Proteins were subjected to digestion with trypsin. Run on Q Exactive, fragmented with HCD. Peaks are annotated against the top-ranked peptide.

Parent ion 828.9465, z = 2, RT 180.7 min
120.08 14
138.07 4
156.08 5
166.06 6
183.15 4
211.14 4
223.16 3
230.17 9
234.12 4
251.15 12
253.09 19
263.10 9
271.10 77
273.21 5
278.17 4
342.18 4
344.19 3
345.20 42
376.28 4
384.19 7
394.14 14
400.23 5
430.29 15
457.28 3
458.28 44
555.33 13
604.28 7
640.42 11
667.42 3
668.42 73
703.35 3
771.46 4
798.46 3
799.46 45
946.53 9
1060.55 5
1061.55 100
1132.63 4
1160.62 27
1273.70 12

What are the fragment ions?
120.08 is imm(F), 183.15 is int LP-CO, 211.14 is int LP, 223.16 is int IH-CO, 230.17 is intact tag, 251.15 is int IH, 253.09 is y2-H2O, 263.10 is int FD, 271.10 is y2, 342.18 is int PIM, 345.20 is b1, 384.19 is y3, 394.14 is int MFD, 430.29 is a2, 458.28 is b2, 555.33 is b3, 604.28 is int PIMFD, 640.42 is a4, 668.42 is b4, 703.35 is int PIMFDV, 771.46 is a5, 799.46 is b5, 946.53 is b6, 1061.55 is b7, 1132.63 is a8, 1160.62 is b8, 1273.70 is b9

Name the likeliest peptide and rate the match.
(tmt)-DLPIMFDVLIHD, confident, 99%

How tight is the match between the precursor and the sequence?
Referenced to the computed m/z of 828.9471, the error is -0.7 ppm.

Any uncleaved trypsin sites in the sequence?
None were missed.

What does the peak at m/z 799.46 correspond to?
The signal at m/z 799.46 corresponds to b5, namely the first 5 residues (DLPIM), charge 1+.